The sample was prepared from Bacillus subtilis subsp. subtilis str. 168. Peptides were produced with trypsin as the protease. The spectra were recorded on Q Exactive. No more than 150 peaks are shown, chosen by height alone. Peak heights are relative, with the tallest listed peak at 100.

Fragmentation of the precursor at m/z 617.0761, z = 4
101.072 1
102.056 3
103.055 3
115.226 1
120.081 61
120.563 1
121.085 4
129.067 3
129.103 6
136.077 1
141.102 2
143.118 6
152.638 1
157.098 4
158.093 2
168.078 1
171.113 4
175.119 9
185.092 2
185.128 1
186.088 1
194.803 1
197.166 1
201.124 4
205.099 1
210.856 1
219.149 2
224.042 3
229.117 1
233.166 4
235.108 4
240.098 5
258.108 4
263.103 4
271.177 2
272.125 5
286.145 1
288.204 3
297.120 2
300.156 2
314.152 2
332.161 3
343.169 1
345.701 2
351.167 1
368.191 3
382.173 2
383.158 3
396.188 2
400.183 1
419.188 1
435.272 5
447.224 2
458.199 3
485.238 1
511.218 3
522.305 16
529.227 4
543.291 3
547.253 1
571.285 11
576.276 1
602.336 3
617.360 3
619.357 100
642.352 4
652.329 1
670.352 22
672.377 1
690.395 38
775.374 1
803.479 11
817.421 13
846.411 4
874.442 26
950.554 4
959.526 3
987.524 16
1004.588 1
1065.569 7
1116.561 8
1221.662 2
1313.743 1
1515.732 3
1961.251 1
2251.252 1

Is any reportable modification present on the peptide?
Negative.

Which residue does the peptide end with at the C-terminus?
R = arginine.

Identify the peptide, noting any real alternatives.
DARDIVFGIEQGVDFIAPSFIR (99%)

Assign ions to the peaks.
175.12 y1, 288.20 y2, 435.27 y3, 522.31 y4, 619.36 y5, 690.40 y6, 345.70 y6^2, 803.48 y7, 950.55 y8, 1065.57 y9, 1221.66 y11, 343.17 b3, 458.20 b4, 571.29 b5, 286.15 b5^2, 670.35 b6, 817.42 b7, 874.44 b8, 987.52 b9, 1116.56 b10, 1515.73 b14, 158.09 y1-NH3, 271.18 y2-NH3, 602.34 y5-NH3, 672.38 y6-H2O, 543.29 a5, 959.53 a9, 129.10 internal-GV-CO, 143.12 internal-GI-CO, 157.10 internal-GV, 171.11 internal-GI, 185.09 internal-PS, 185.13 internal-IA, 186.09 internal-QG, 201.12 internal-DI-CO, 205.10 internal-FG, 229.12 internal-DI, 235.11 internal-SF, 240.10 internal-EQ-H2O, 258.11 internal-EQ, 263.10 internal-DF, 272.13 internal-GVD, 300.16 internal-GIE, 314.15 internal-PSF-H2O, 332.16 internal-PSF, 400.18 internal-QGVD, 447.22 internal-FGIE, 101.07 Imm-Q, 102.06 Imm-E, 120.08 Imm-F, 121.09 Imm-F iso1

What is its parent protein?
Pyruvate kinase (pyk, P80885), residues 174 to 195.